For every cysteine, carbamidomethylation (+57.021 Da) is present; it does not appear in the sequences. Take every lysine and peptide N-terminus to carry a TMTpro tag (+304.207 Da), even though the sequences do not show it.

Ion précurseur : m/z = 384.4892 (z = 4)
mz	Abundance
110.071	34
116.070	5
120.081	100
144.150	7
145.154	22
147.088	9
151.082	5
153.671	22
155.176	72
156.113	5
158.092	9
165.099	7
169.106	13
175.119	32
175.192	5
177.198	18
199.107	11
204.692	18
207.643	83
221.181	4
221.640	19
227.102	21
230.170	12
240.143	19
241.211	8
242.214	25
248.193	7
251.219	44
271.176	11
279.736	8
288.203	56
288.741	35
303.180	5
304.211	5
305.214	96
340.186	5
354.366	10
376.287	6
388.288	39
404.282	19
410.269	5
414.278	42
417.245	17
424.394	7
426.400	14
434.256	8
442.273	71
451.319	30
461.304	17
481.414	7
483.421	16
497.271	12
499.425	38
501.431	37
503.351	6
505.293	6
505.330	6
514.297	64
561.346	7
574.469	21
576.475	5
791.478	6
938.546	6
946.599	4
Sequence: HFKPEIR (99%)
Chemical formula: C59[13C]14H117N15[15N]4O16; Calculated monoisotopic mass: 1533.9277 Da; Bond coverage: 6 of 6; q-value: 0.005; Neutral mass: 1533.928 Da; Order taken from the database: none
Fragment assignments:
110.071	imm. H
120.081	imm. F
158.092	y1-NH3
175.119	y1
221.640	b1(2+)
271.176	y2-NH3
288.203	y2
305.214	whole tag
340.186	internal-PEI
414.278	a1
417.245	y3
442.273	b1
497.271	y4-NH3
514.297	y4
561.346	a2
946.599	y5

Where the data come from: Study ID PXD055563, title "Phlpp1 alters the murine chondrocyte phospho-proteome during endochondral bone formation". Sample: Mus musculus. Sample details: material: chondrocytes; extract: total protein (unenriched); fraction: 02. The digest was prepared with trypsin. Instrument | Orbitrap Fusion Lumos.